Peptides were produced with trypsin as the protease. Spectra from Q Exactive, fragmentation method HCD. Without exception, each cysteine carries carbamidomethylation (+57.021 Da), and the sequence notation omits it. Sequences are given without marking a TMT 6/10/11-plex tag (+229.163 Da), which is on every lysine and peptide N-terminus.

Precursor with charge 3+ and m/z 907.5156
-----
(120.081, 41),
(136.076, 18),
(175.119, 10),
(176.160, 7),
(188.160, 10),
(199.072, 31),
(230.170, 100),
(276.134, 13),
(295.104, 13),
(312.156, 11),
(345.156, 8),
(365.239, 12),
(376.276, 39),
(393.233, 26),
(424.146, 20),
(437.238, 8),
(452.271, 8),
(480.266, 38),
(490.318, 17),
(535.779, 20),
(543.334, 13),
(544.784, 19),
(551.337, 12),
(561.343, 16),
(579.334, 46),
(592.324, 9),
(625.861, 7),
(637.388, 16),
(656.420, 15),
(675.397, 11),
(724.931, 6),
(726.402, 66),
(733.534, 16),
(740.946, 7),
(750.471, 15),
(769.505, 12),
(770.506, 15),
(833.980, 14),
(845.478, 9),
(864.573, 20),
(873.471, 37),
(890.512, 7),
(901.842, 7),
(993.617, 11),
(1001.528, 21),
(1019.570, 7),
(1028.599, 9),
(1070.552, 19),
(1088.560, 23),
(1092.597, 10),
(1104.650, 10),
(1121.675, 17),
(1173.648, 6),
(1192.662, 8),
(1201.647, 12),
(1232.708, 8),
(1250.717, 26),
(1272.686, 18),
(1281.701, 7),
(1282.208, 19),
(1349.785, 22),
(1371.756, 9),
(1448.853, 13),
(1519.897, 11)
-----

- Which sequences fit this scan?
  YSVFFQSLAVVEQEMKK
Est. probability: 0.99
Alternatives: nothing close

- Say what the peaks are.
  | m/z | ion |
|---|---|
| 230.170 | cleaved tag |
| 726.402 | b4 |
| 579.334 | b3 |
| 120.081 | immonium F |
| 376.276 | y1 |
| 480.266 | b2 |
| 873.471 | b5 |
| 1250.717 | y6 |
| 393.233 | b1 |
| 1088.560 | b7 |
| 1349.785 | y7 |
| 1001.528 | b6 |
| 864.573 | y3 |
| 1070.552 | b7-H2O |
| 1272.686 | b9 |
| 136.076 | immonium Y |
| 1121.675 | y5 |
| 733.534 | y2 |
| 561.343 | y5^2 |
| 276.134 | internal FQ |
| 1448.853 | y8 |
| 1201.647 | b8 |
| 551.337 | a3 |
| 365.239 | a1 |
| 993.617 | y4 |
| 675.397 | y7^2 |
| 1519.897 | y9 |
| 1104.650 | y5-NH3 |
| 1371.756 | b10 |
| 845.478 | a5 |
| 452.271 | a2 |
| 1232.708 | y6-H2O |
| 625.861 | y6^2 |
| 901.842 | prec-NH3^3 |
| 724.931 | y8^2 |
| 1173.648 | a8 |

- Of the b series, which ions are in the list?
  b1, b2, b3, b4, b5, b6, b7, b8, b9 and b10.

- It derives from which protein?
  26S proteasome non-ATPase regulatory subunit 6 (PSMD6, Q15008), residues 268 to 284.

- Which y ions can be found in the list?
  y1, y2, y3, y4, y5, y6, y7, y8 and y9.

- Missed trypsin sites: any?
  Missed cleavages: 1; C-terminal to K16.